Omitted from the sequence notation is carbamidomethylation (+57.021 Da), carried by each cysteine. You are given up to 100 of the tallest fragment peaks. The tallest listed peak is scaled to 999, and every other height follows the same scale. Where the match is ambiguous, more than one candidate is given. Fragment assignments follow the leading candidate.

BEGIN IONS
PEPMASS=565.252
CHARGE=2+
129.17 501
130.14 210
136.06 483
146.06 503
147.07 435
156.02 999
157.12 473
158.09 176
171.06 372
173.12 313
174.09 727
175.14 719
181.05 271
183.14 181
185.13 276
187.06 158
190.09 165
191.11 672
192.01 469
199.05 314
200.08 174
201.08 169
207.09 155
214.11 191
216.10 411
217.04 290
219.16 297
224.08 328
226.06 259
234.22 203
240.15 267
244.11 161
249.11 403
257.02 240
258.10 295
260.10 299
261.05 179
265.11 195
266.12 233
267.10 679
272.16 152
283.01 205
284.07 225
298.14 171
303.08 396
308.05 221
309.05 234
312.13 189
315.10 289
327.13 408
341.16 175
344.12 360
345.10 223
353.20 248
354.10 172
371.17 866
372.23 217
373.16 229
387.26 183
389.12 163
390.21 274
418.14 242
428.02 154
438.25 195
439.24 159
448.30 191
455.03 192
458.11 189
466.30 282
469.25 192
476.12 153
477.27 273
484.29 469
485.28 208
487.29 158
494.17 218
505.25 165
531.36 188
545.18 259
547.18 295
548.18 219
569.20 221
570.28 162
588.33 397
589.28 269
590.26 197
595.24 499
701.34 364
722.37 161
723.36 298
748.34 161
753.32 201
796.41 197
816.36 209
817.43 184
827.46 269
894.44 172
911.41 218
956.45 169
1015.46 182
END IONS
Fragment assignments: 156.02 is y1, 284.07 is y2, 371.17 is y3, 484.29 is y4, 827.46 is y7, 956.45 is y8, 174.09 is b1, 303.08 is b2, 390.21 is b3, 266.12 is y2-H2O, 353.20 is y3-H2O, 722.37 is y6-H2O, 723.36 is y6-NH3, 146.06 is a1, 372.23 is y3 isotope, 485.28 is y4 isotope
Call: [+42.0106]-MESQQLSQH
Confidence in the match: 99%
PTMs: acetylation on the N-terminus
Theoretical neutral mass: 1128.4870 Da
Bonds covered: 7 of 8
Observed mass: 1128.489 Da

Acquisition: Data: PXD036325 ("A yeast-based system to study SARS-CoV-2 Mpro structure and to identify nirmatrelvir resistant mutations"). The study covers Saccharomyces cerevisiae and Caenorhabditis elegans. The sample: strain: BY4741 pdr5 deletion; material: whole-cell lysate; medium: SC-Ura with 2% galactose; time: 6 h galactose induction. The instrument used was Orbitrap Fusion Lumos. MS2 resolution: low (0.5 m/z tolerance).